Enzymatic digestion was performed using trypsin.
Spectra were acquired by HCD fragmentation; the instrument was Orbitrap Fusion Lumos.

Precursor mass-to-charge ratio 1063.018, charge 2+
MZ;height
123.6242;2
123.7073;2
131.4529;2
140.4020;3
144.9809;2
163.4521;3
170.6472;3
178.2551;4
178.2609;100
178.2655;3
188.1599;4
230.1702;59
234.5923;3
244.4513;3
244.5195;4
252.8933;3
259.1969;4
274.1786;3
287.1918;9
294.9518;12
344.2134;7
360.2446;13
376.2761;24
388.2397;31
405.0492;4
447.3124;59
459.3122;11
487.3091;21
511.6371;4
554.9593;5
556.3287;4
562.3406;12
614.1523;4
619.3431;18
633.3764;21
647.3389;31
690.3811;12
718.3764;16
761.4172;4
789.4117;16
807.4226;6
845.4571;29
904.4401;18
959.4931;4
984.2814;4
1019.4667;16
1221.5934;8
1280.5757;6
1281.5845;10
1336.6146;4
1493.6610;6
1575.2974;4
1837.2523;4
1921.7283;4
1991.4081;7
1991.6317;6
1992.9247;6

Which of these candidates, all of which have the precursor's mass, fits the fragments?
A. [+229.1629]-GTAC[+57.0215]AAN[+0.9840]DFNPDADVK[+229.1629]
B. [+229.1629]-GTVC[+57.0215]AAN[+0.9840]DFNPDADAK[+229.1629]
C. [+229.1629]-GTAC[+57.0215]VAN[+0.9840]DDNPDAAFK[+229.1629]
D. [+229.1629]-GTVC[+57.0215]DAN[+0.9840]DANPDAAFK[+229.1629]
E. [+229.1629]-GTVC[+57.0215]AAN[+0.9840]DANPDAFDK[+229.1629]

Answer: B, [+229.1629]-GTVC[+57.0215]AAN[+0.9840]DFNPDADAK[+229.1629].

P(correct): 99%
Peak annotations: 230.17 -> whole tag | 259.20 -> a_1 | 287.19 -> b_1 | 360.24 -> a_2 | 376.28 -> y_1 | 388.24 -> b_2 | 447.31 -> y_2 | 459.31 -> a_3 | 487.31 -> b_3 | 562.34 -> y_3 | 619.34 -> a_4 | 633.38 -> y_4 | 647.34 -> b_4 | 690.38 -> a_5 | 718.38 -> b_5 | 761.42 -> a_6 | 789.41 -> b_6 | 845.46 -> y_6 | 904.44 -> b_7 | 959.49 -> y_7 | 1019.47 -> b_8 | 1221.59 -> y_9 | 1280.58 -> b_10 | 1336.61 -> y_10